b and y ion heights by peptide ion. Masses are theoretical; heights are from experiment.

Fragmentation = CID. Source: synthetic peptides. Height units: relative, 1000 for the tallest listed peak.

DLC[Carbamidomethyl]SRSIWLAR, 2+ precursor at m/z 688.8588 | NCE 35
<peaks>
	229.118=20 "b2"
	246.156=20 "y2"
	359.240=30 "y3"
	389.149=10 "b3"
	451.272=10 "y7++"
	494.788=40 "y8++"
	509.742=10 "b8++"
	545.319=90 "y4"
	566.284=70 "b9++"
	574.803=40 "y9++"
	601.803=20 "b10++"
	631.345=1000 "y10++"
	632.282=640 "b5"
	658.404=100 "y5"
	719.314=10 "b6"
	745.436=110 "y6"
	832.398=50 "b7"
	1018.477=70 "b8"
	1131.562=80 "b9"
	1202.599=120 "b10"
</peaks>

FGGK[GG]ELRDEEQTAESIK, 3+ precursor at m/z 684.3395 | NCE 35
<peaks>
	205.097=40 "b2"
	260.197=30 "y2"
	262.119=30 "b3"
	347.229=210 "y3"
	373.695=30 "b6++"
	388.711=10 "y7++"
	451.746=130 "b7++"
	453.232=30 "y8++"
	476.271=120 "y4"
	504.257=200 "b4"
	509.259=180 "b8++"
	517.754=30 "y9++"
	547.309=290 "y5"
	573.781=370 "b9++"
	575.267=60 "y10++"
	633.299=310 "b5"
	638.302=650 "b10++"
	648.356=570 "y6"
	653.318=350 "y11++"
	702.331=260 "b11++"
	709.860=710 "y12++"
	746.383=150 "b6"
	752.855=250 "b12++"
	774.381=890 "y13++"
	776.415=400 "y7"
	788.374=210 "b13++"
	852.895=250 "b14++"
	895.450=270 "y14++"
	896.411=260 "b15++"
	902.484=40 "b7"
	905.457=310 "y8"
	923.961=900 "y15++"
	952.471=500 "y16++"
	952.953=1000 "b16++"
	1017.511=60 "b8"
	1034.500=90 "y9"
	1146.554=50 "b9"
	1149.527=80 "y10"
	1275.596=40 "b10"
	1403.655=10 "b11"
</peaks>

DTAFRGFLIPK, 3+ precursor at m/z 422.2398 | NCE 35
<peaks>
	217.082=110 "b2"
	235.670=10 "y4++"
	244.166=20 "y2"
	357.250=30 "y3"
	454.735=10 "b8++"
	470.334=40 "y4"
	489.300=180 "y8++"
	524.819=1000 "y9++"
</peaks>

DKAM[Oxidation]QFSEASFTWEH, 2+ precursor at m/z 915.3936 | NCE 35
<peaks>
	285.119=81 "y2"
	315.166=54 "b3"
	439.196=81 "y7++"
	462.202=81 "b4"
	471.199=216 "y3"
	477.205=27 "b8++"
	503.717=81 "y8++"
	512.724=54 "b9++"
	547.233=27 "y9++"
	556.240=81 "b10++"
	572.246=297 "y4"
	590.260=81 "b5"
	620.767=81 "y10++"
	680.298=81 "b12++"
	684.796=324 "y11++"
	719.315=324 "y5"
	737.329=189 "b6"
	758.314=243 "y12++"
	773.338=108 "b13++"
	793.833=216 "y13++"
	806.347=865 "y6"
	824.361=243 "b7"
	837.859=189 "b14++"
	857.880=1000 "y14++"
	877.384=865 "y7"
	953.403=216 "b8"
	1006.427=270 "y8"
	1024.440=270 "b9"
	1093.458=703 "y9"
	1111.472=243 "b10"
	1240.527=487 "y10"
	1258.541=189 "b11"
	1359.589=243 "b12"
	1368.585=162 "y11"
	1515.621=162 "y12"
	1545.668=189 "b13"
	1586.658=189 "y13"
	1674.710=541 "b14"
</peaks>

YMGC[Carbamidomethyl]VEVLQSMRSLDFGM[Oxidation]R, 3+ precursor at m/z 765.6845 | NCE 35
<peaks>
	295.111=40 "b2"
	352.133=20 "b3"
	499.248=10 "y8++"
	512.163=20 "b4"
	526.244=80 "y4"
	564.768=20 "y9++"
	608.284=50 "y10++"
	611.232=30 "b5"
	641.271=30 "y5"
	672.313=80 "y11++"
	727.833=20 "b12++"
	728.855=90 "y12++"
	740.274=20 "b6"
	754.355=60 "y6"
	778.390=60 "y13++"
	839.343=20 "b7"
	841.387=10 "y7"
	842.911=280 "y14++"
	885.405=60 "b15++"
	892.445=190 "y15++"
	952.427=20 "b8"
	972.460=90 "y16++"
	1000.971=1000 "y17++"
	1066.491=60 "y18++"
</peaks>

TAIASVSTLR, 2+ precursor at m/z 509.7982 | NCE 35
<peaks>
	173.092=190 "b2"
	175.119=30 "y1"
	286.176=330 "b3"
	288.203=70 "y2"
	331.695=30 "y6++"
	357.213=280 "b4"
	389.251=190 "y3"
	423.756=650 "y8++"
	444.245=120 "b5"
	459.274=20 "y9++"
	476.283=590 "y4"
	543.314=180 "b6"
	575.351=280 "y5"
	630.346=80 "b7"
	662.383=740 "y6"
	731.393=20 "b8"
	733.420=1000 "y7"
	844.477=20 "b9"
	846.504=510 "y8"
</peaks>

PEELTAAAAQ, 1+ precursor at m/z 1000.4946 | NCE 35
<peaks>
	356.145=80 "b3"
	469.229=140 "b4"
	532.273=30 "y6"
	570.277=60 "b5"
	641.314=150 "b6"
	645.357=20 "y7"
	712.351=330 "b7"
	783.388=540 "b8"
	854.425=1000 "b9"
</peaks>

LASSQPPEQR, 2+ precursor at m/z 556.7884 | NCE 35
<peaks>
	185.128=20 "b2"
	272.160=30 "b3"
	303.178=50 "y2"
	359.193=20 "b4"
	464.728=110 "y8++"
	487.251=440 "b5"
	500.246=10 "y9++"
	529.273=40 "y4"
	584.304=20 "b6"
	626.326=1000 "y5"
	754.384=50 "y6"
	810.399=20 "b8"
	841.416=30 "y7"
	928.448=60 "y8"
	938.458=10 "b9"
</peaks>

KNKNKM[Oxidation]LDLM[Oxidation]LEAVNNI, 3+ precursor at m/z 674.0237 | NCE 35
<peaks>
	246.145=48 "y2"
	360.188=71 "y3"
	494.766=71 "b8++"
	530.293=24 "y5"
	551.308=48 "b9++"
	624.826=643 "b10++"
	659.336=310 "y6"
	681.368=48 "b11++"
	745.889=262 "b12++"
	772.420=48 "y7"
	781.407=405 "b13++"
	830.942=572 "b14++"
	887.963=1000 "b15++"
	889.463=167 "y15++"
	946.484=333 "y16++"
</peaks>

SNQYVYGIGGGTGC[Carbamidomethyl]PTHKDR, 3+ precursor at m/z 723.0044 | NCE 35
<peaks>
	330.141=50 "b3"
	485.730=20 "y8++"
	493.204=90 "b4"
	564.764=30 "y10++"
	592.273=100 "b5"
	593.275=110 "y11++"
	621.786=240 "y12++"
	656.347=110 "y5"
	678.328=80 "y13++"
	706.839=250 "y14++"
	755.336=30 "b6"
	788.370=1000 "y15++"
	812.357=10 "b7"
	837.904=670 "y16++"
	919.436=850 "y17++"
	925.441=30 "b8"
	982.463=20 "b9"
	983.465=350 "y18++"
	996.947=20 "b19++"
</peaks>

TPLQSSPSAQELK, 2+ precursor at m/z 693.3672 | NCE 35
<peaks>
	199.108=10 "b2"
	260.197=60 "y2"
	312.192=130 "b3"
	386.714=20 "y7++"
	389.239=30 "y3"
	440.250=210 "b4"
	517.298=50 "y4"
	527.282=90 "b5"
	537.775=30 "y10++"
	588.335=40 "y5"
	594.317=110 "y11++"
	614.314=70 "b6"
	642.843=300 "y12++"
	675.367=110 "y6"
	772.420=670 "y7"
	798.399=20 "b8"
	859.452=440 "y8"
	869.436=30 "b9"
	946.484=1000 "y9"
	997.495=30 "b10"
	1074.543=280 "y10"
	1126.537=110 "b11"
	1187.627=140 "y11"
	1239.622=50 "b12"
</peaks>